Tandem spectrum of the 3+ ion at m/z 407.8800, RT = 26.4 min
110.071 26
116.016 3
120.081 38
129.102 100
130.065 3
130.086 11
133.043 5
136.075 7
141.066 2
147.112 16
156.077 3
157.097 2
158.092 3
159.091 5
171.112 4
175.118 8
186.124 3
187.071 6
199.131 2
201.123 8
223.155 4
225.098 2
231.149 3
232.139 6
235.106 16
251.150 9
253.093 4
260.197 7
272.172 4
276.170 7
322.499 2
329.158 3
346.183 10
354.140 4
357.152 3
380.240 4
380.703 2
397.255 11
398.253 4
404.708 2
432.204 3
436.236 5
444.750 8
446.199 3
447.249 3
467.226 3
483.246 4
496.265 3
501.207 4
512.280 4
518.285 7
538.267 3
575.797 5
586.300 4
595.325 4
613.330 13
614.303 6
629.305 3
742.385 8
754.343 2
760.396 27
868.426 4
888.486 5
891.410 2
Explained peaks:
- y_1 +K, 147.112
- y_2 +L, 260.197
- y_3 +H, 397.255
- y_3++, 199.131
- y_4 +D, 512.280
- y_5 +T, 613.330
- y_6 +F, 760.396
- y_6++, 380.703
- y_7 +K, 888.486
- y_7++, 444.750
- y_8++ +F, 518.285
- y_9++ +N[+0.9840], 575.797
- b_2 +AN[+0.9840], 187.071
- b_9++, 538.267
- y_1-H2O, 129.102
- y_1-NH3, 130.086
- y_6-H2O, 742.385
- y_7-NH3++, 436.236
- int(HL-CO), 223.155
- int(DH-CO), 225.098
- int(HL), 251.150
- int(DH), 253.093
- int(FK), 276.170
- int(TDH), 354.140
- int(TDHL), 467.226
- int(FTDH), 501.207
- H immonium, 110.071
- F immonium, 120.081
Peptide call: AN[+0.9840]FKFTDHLK
Posterior probability: 99%
Other candidates: none in contention
Precursor error: -0.7 ppm
Matched intensity: 69%
Taxon: Homo sapiens

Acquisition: The origin of the sample is Homo sapiens. Experimental condition: material: urine; clinical group: healthy; extract: protein fraction (ultrafiltration retentate, digested); fraction: fraction 7-9; method: LC-MS/MS, Q Exactive. Ions fragmented via HCD.